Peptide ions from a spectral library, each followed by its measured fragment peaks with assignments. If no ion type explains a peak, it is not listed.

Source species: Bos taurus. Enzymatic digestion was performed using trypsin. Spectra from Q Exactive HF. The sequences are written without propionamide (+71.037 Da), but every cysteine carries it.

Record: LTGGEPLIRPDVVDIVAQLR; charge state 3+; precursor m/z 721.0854
  175.1184,12.3 "y1"
  183.1492,4.6 "PL-CO internal"
  185.1655,5.2 "IV-CO internal"
  187.1438,24.7 "a2"
  197.1305,4.3 "b2-H2O"
  200.1028,13.9 "AQ internal"
  201.1234,8.4 "DI-CO internal"
  211.1441,6.6 "PL internal"
  213.1591,4.1 "IV internal"
  215.1382,18.7 "b2"
  216.0978,4.5 "TGG internal"
  229.1183,8.0 "DI internal"
  242.1497,5.1 "QL internal"
  244.0931,5.5 "GGE internal"
  254.1493,4.0 "b3-H2O"
  345.1389,5.6 "TGGE internal"
  440.2139,4.5 "b5-H2O"
  487.2973,7.3 "y4"
  586.3649,7.2 "y5"
  690.8991,5.0 "y12^2+"
  699.4502,13.1 "y6"
  814.4745,7.8 "y7"
  852.5098,100.0 "y15^2+"
  908.5145,4.2 "y16-NH3^2+"
  917.0312,6.0 "y16^2+"
  945.5377,9.3 "y17^2+"
  974.0539,90.6 "y18^2+"
  1024.5756,30.8 "y19^2+"
Confidence in the match: almost certain, 99%

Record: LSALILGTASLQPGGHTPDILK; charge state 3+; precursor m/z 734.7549
  157.1340,6.9 "AL-CO internal"
  173.1279,8.4 "a2"
  183.1130,18.6 "b2-H2O"
  185.1286,6.5 "AL internal"
  199.1807,7.6 "LI-CO internal"
  201.1237,15.8 "b2"
  226.1178,4.9 "QP internal"
  227.1752,8.7 "LI internal"
  229.1186,7.1 "DI internal"
  242.1505,8.4 "LQ internal"
  254.1499,42.6 "b3-H2O"
  260.1976,8.0 "y2"
  272.1605,42.4 "b3"
  357.2503,21.4 "a4"
  367.2349,17.8 "b4-H2O"
  373.2802,8.9 "y3"
  385.2447,41.9 "b4"
  470.3326,13.2 "a5"
  480.3157,13.7 "b5-H2O"
  498.3279,19.2 "b5"
  517.7840,14.4 "y10^2+"
  573.3044,8.1 "y11-NH3^2+"
  585.3630,20.4 "y5"
  681.8670,5.1 "y13^2+"
  686.4112,6.3 "y6"
  717.3944,4.6 "y14^2+"
  767.9159,4.5 "y15^2+"
  787.4136,6.0 "y16-H2O^2+"
  796.4188,14.7 "y16^2+"
  843.9542,8.5 "y17-H2O^2+"
  852.9669,12.5 "y17^2+"
  937.5104,5.9 "y9"
  1016.5438,8.4 "y10-H2O"
  1017.5289,5.6 "y10-NH3"
  1034.5616,100.0 "y10"
  1145.5840,12.1 "y11-NH3"
  1162.6223,4.6 "y11"
  1362.7415,6.6 "y13"
Confidence in the match: almost certain, 99%

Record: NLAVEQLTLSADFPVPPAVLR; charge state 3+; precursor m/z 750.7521
  158.0916,6.6 "y1-NH3"
  159.0762,7.8 "SA internal"
  169.1332,21.9 "PV-CO internal"
  171.1114,7.4 "AV internal"
  175.1192,23.7 "y1"
  183.1127,10.4 "LS-H2O internal"
  187.1437,8.3 "LT-CO internal"
  197.1280,16.5 "PV internal"
  200.1393,25.8 "a2"
  201.1224,8.5 "LS internal"
  215.1386,10.6 "LT internal"
  228.1342,24.2 "b2"
  242.1492,11.6 "QL internal"
  245.1290,6.5 "FP internal"
  271.1761,18.2 "a3"
  274.1029,9.5 "SAD internal"
  299.1709,23.9 "b3"
  326.7100,69.8 "y6^2+"
  381.2493,27.8 "PAVL internal"
  555.3593,12.0 "y5"
  652.4147,89.3 "y6"
  655.3410,7.5 "b6"
  768.4284,6.7 "b7"
  848.5293,100.0 "y8"
  995.6110,12.4 "y9"
Confidence in the match: almost certain, 99%

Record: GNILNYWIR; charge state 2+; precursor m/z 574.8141
  86.0968,100.0 "imm L/I"
  136.0754,7.7 "imm Y"
  155.0449,14.3 "b2-NH3"
  172.0715,83.0 "b2"
  175.1192,50.1 "y1"
  257.1598,23.3 "a3"
  285.1566,51.1 "b3"
  474.2773,18.1 "y3"
  637.3422,30.6 "y4"
  751.3899,94.1 "y5"
  864.4727,67.3 "y6"
Confidence in the match: almost certain, 99%

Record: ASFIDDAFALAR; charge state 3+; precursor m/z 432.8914
  120.0810,100.0 "imm F"
  131.0825,6.7 "a2"
  159.0772,5.4 "b2"
  175.1182,16.9 "y1"
  233.1658,11.4 "FI-CO internal"
  246.1573,12.1 "y2"
  261.1584,4.0 "FI internal"
  288.1328,8.1 "b3-H2O"
  302.0977,4.1 "DDA internal"
  359.2404,26.0 "y3"
  430.2773,45.4 "y4"
  577.3452,14.8 "y5"
  648.3777,4.3 "y6"
  763.4022,4.7 "y7"
  878.4344,9.3 "y8"
Confidence in the match: almost certain, 99%